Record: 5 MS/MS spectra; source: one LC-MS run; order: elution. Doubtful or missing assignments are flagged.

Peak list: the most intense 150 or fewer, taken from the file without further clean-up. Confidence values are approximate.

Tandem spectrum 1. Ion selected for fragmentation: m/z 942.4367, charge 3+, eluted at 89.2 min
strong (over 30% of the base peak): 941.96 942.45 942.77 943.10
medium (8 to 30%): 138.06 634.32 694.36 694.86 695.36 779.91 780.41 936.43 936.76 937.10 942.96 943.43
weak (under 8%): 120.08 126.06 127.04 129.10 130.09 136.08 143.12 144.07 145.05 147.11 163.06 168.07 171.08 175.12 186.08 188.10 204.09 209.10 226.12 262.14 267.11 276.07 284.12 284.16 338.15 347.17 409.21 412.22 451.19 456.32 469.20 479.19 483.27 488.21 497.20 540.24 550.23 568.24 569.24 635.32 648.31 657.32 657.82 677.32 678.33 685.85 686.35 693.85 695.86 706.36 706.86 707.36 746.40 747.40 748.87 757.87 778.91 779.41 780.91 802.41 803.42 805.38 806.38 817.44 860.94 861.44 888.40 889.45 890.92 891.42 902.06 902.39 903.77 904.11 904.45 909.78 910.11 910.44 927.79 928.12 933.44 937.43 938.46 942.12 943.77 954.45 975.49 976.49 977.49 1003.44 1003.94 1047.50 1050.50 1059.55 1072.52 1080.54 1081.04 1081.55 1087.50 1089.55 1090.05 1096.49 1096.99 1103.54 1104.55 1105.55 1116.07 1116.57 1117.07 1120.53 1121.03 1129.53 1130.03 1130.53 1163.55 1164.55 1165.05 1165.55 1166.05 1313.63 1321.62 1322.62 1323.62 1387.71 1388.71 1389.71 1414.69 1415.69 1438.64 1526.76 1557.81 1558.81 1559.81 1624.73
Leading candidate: ETEHAPTQRPPS[Phospho]PEEGLSPAPQFDK 0.85
Modifications: phosphorylation on S12
Precursor error: +6.3 ppm
Bond coverage: 11 of 24
Residues whose order the peaks leave open: E1-H4, P6-R9, P10-S12, P13-E15, G16-L17, P19-A20, P21-Q22
Interpreted peaks: imm. F at 120.08, y1-H2O at 129.10, y1-NH3 at 130.09, y1 at 147.11, y2 at 262.14, internal EHA at 338.15, y3 at 409.21, a4 at 469.20, b4-H2O at 479.19, internal PTQR at 483.27, internal PQFD at 488.21, b4 at 497.20, a5 at 540.24, b5-H2O at 550.23, b5 at 568.24, b5 iso1 at 569.24, y5 at 634.32, y5 iso1 at 635.32, b12-H3PO4++ at 657.32, b12-H3PO4++ iso1 at 657.82, y7 at 802.41, y7 iso1 at 803.42, y16++ at 888.40, y8 at 889.45, parent-H3PO4+++ at 909.78, parent-H3PO4+++ iso1 at 910.11, parent-H3PO4+++ iso2 at 910.44, parent-H2O+++ at 936.43, parent-H2O+++ iso1 at 936.76, parent-H2O+++ iso2 at 937.10, parent-H2O+++ iso3 at 937.43, b18-H2O++ at 1003.44, b18-H2O++ iso1 at 1003.94, b20-H3PO4++ at 1047.50, b9 at 1050.50, y10 at 1059.55, y20-H3PO4++ at 1080.54, y20-H3PO4++ iso1 at 1081.04, y20-H3PO4++ iso2 at 1081.55, b20++ at 1096.49, b20++ iso1 at 1096.99, y21-H3PO4++ at 1116.07, y21-H3PO4++ iso1 at 1116.57, y21-H3PO4++ iso2 at 1117.07, y20-H2O++ at 1120.53, y20-H2O++ iso1 at 1121.03, y20++ at 1129.53, y20++ iso1 at 1130.03, y20++ iso2 at 1130.53, y21++ at 1165.05, y21++ iso1 at 1165.55, y21++ iso2 at 1166.05, b12-H3PO4 at 1313.63, y13 at 1414.69, y13 iso1 at 1415.69

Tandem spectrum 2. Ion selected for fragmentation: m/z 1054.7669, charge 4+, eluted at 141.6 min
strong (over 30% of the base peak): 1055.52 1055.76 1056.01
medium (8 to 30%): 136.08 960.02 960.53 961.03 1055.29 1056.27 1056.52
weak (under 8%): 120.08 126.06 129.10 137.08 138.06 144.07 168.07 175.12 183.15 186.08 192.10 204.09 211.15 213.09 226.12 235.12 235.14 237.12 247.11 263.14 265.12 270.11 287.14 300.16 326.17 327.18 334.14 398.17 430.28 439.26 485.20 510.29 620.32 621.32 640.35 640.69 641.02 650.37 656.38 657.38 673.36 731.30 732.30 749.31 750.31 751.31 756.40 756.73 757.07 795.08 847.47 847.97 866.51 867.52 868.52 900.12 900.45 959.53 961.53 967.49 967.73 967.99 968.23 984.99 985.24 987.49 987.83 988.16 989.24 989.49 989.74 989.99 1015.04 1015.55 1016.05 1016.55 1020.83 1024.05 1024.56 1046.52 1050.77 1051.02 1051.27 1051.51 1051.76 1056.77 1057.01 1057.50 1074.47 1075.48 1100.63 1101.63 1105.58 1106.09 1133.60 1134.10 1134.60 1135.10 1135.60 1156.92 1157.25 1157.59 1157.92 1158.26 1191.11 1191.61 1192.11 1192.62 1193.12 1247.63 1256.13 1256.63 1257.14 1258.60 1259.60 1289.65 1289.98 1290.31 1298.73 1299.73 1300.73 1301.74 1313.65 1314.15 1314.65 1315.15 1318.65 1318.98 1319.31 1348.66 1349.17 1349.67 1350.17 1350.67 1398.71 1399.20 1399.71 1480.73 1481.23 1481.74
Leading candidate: YTSPDGQPIDLAYVADENGYQPQ[Deamidated]GSHLPTPHPIPEAIAR 0.25; or YTSPDGQPIDLAYVADEN[Deamidated]GYQPQGSHLPTPHPIPEAIAR 0.25; or YTSPDGQPIDLAYVADENGYQ[Deamidated]PQGSHLPTPHPIPEAIAR 0.20
The peaks do not settle the modification site.
Interpreted peaks (best match): imm. Y at 136.08, imm. Y iso1 at 137.08, y1 at 175.12, a2 at 237.12, b2-H2O at 247.11, b2 at 265.12, internal PDG at 270.11, internal DLA at 300.16, internal PID at 326.17, internal PID iso1 at 327.18, b3-H2O at 334.14, internal PDGQ at 398.17, y4 at 430.28, internal PIDL at 439.26, internal PIDLA at 510.29, y18+++ at 640.35, y18+++ iso1 at 640.69, y18+++ iso2 at 641.02, y6 at 656.38, y6 iso1 at 657.38, internal PIDLAY at 673.36, b7-H2O at 731.30, b7-H2O iso1 at 732.30, b7 at 749.31, b7 iso1 at 750.31, b7 iso2 at 751.31, y21+++ at 756.40, y21+++ iso1 at 756.73, y21+++ iso2 at 757.07, y8 at 866.51, y8 iso1 at 867.52, y8 iso2 at 868.52, y18++ at 960.02, y18++ iso1 at 960.53, y18++ iso2 at 961.03, y18++ iso3 at 961.53, y19-H2O++ at 1015.04, y19-H2O++ iso1 at 1015.55, y19-H2O++ iso2 at 1016.05, y19-H2O++ iso3 at 1016.55, y19++ at 1024.05, y19++ iso1 at 1024.56, b10 at 1074.47, b10 iso1 at 1075.48, y10 at 1100.63, y10 iso1 at 1101.63, y20++ at 1105.58, y20++ iso1 at 1106.09, y21++ at 1134.10, y21++ iso1 at 1134.60, y21++ iso2 at 1135.10, y21++ iso3 at 1135.60, y22++ at 1191.11, y22++ iso1 at 1191.61, y22++ iso2 at 1192.11, y22++ iso3 at 1192.62, b12 at 1258.60, b12 iso1 at 1259.60, y12 at 1298.73, y12 iso1 at 1299.73, y12 iso2 at 1300.73, y12 iso3 at 1301.74, y25++ at 1348.66, y25++ iso1 at 1349.17, y25++ iso2 at 1349.67, y25++ iso3 at 1350.17

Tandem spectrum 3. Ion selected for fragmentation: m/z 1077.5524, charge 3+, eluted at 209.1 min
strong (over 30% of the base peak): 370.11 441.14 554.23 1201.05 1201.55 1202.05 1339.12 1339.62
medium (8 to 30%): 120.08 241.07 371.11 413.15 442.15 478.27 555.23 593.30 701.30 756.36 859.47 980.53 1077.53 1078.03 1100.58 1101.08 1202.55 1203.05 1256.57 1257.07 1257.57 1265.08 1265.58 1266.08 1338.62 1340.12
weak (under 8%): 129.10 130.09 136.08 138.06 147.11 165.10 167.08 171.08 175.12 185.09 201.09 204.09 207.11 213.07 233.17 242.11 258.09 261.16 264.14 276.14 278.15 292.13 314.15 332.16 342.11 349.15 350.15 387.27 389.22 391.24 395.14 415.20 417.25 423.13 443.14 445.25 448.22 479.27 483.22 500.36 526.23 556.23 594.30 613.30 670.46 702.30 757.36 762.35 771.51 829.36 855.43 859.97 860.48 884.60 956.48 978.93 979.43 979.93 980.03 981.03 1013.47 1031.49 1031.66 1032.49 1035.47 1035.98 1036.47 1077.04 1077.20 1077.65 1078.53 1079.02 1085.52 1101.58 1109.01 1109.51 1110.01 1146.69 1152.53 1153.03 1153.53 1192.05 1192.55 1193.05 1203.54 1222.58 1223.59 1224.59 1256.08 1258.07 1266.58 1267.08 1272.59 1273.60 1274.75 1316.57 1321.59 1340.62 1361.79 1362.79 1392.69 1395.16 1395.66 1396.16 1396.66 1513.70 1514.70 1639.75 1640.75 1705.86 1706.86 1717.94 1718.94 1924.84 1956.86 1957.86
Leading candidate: GEIGMTGQSGLP[Oxidation]GAP[Oxidation]GAPC[Carbamidomethyl]VSQDFLTGILLVR 0.40
Interpreted peaks: imm. F at 120.08, y1 at 175.12, y3 at 387.27, y4 at 500.36, y6 at 670.46, y7 at 771.51, y15++ at 859.47, y15++ iso1 at 859.97, y15++ iso2 at 860.48, y8 at 884.60, y18++ at 980.03, y18++ iso1 at 980.53, y18++ iso2 at 981.03, b11-H2O at 1013.47, b11 at 1031.49, y9 at 1031.66, b11 iso1 at 1032.49, y21++ at 1100.58, y21++ iso1 at 1101.08, y21++ iso2 at 1101.58, y10 at 1146.69, b14 at 1272.59, b14 iso1 at 1273.60, y11 at 1274.75, y12 at 1361.79, y12 iso1 at 1362.79, b17 at 1513.70, b17 iso1 at 1514.70, y15 at 1717.94, y15 iso1 at 1718.94

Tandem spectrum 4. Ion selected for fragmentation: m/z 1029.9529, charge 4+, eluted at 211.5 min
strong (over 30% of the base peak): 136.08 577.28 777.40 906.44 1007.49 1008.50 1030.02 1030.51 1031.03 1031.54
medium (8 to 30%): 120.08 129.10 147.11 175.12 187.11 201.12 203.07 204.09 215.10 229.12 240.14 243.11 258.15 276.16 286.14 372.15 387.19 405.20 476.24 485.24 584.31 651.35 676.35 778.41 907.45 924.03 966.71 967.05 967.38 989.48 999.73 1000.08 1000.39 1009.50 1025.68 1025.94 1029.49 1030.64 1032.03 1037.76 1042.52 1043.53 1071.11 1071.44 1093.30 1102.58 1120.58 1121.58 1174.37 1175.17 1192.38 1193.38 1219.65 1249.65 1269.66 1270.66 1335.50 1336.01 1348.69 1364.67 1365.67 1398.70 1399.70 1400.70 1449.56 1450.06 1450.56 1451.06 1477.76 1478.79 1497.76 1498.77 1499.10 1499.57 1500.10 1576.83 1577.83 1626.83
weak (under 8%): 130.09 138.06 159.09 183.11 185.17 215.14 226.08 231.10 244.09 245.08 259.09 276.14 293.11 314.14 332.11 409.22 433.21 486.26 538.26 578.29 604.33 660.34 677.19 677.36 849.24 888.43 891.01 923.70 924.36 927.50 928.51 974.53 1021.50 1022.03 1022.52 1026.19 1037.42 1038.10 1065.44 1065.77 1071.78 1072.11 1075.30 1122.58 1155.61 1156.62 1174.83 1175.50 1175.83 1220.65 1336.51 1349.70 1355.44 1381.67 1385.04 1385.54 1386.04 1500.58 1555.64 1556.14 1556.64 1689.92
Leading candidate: unassigned

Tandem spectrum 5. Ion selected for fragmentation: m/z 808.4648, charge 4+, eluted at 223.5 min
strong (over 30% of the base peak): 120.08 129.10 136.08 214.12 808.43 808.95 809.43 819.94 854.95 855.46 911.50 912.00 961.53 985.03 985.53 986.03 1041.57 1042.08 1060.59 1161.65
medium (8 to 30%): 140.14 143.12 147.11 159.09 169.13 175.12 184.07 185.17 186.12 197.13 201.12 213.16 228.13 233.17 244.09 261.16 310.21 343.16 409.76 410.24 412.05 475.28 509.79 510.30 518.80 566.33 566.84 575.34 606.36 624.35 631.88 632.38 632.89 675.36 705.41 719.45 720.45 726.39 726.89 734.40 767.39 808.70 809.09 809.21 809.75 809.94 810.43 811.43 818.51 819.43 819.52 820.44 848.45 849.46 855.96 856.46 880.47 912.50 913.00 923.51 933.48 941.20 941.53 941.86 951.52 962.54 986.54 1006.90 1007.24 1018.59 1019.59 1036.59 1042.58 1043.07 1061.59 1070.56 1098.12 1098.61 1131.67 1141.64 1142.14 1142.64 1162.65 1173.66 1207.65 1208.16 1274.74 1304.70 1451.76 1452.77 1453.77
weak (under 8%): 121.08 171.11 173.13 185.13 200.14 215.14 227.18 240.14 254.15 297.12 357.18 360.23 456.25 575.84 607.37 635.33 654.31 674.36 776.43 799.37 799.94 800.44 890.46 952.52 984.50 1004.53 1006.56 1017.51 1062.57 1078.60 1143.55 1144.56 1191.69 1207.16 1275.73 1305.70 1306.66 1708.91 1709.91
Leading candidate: [Carbamidomethyl]-VGPVPVLVMSLLFIASVFMLHIWGKYTR 0.30
Interpreted peaks: imm. F at 120.08, imm. F iso1 at 121.08, a1 at 129.10, imm. Y at 136.08, imm. W at 159.09, internal PV-CO at 169.13, internal SL-CO at 173.13, y1 at 175.12, internal IA at 185.13, internal VL-CO at 185.17, a2 at 186.12, internal PV at 197.13, internal SL at 201.12, internal VL at 213.16, b2 at 214.12, internal LL at 227.18, internal LF-CO at 233.17, internal GPV at 254.15, internal LF at 261.16, internal PVL at 310.21, b4 at 410.24, b6 at 606.36, b6 iso1 at 607.37, y5 at 624.35, b7 at 719.45, b7 iso1 at 720.45, y11++ at 726.39, y11++ iso1 at 726.89, b8 at 818.51, y13++ at 819.43, b8 iso1 at 819.52, y13++ iso1 at 819.94, y13++ iso2 at 820.44, y14++ at 854.95, y14++ iso1 at 855.46, y14++ iso2 at 855.96, y14++ iso3 at 856.46, y15++ at 911.50, y15++ iso1 at 912.00, y15++ iso2 at 912.50, y15++ iso3 at 913.00, y7 at 923.51, y24+++ at 941.20, y24+++ iso1 at 941.53, y24+++ iso2 at 941.86, y16++ at 985.03, y16++ iso1 at 985.53, y16++ iso2 at 986.03, y16++ iso3 at 986.54, y26+++ at 1006.56, y26+++ iso1 at 1006.90, y26+++ iso2 at 1007.24, b10-H2O at 1018.59, b10-H2O iso1 at 1019.59, b10 at 1036.59, y17++ at 1041.57, y17++ iso1 at 1042.08, y17++ iso2 at 1042.58, y17++ iso3 at 1043.07, y8 at 1060.59, y8 iso1 at 1061.59, y18++ at 1098.12, y18++ iso1 at 1098.61, b11-H2O at 1131.67, y19++ at 1141.64, y19++ iso1 at 1142.14, y19++ iso2 at 1142.64, y9 at 1173.66, y20++ at 1207.16, y20++ iso1 at 1207.65, y20++ iso2 at 1208.16, y10 at 1304.70, y10 iso1 at 1305.70, y11 at 1451.76, y11 iso1 at 1452.77, y11 iso2 at 1453.77, y14 at 1708.91, y14 iso1 at 1709.91

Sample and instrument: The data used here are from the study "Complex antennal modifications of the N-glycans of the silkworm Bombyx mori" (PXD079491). Sample organism: Bombyx mori. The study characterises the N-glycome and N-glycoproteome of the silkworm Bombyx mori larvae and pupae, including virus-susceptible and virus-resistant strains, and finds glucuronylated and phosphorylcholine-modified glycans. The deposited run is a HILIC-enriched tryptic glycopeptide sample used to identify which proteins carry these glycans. Silkworm proteins, HILIC-enriched and trypsin-digested in solution (or gel bands in-gel digested), run on an Ultimate 3000 nano-HPLC with PepMap precolumn and a Q Exactive HF by LC-MS/MS. Experimental condition: extract: HILIC glycopeptide enrichment, trypsin in-solution digest. Digest: trypsin. MS instrument: Q Exactive HF | fragmentation: HCD.